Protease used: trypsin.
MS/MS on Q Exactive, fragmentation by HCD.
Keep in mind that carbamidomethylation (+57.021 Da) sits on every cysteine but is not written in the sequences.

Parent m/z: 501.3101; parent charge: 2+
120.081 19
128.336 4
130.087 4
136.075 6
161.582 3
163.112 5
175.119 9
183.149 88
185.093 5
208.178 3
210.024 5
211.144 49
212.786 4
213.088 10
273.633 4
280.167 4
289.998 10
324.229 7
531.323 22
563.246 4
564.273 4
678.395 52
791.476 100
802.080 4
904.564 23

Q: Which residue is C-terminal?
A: R = arginine.

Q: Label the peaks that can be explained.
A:
y1	175.119
y5	531.323
y6	678.395
y7	791.476
y8	904.564
b2	211.144
b3	324.229
a2	183.149
imm. F	120.081

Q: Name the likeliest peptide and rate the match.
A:
  PILFSVVAR [0.99]

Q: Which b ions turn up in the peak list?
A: b2 and b3.

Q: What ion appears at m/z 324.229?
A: m/z 324.229 is assigned as b3, that is, the first 3 residues (PIL), charge 1+.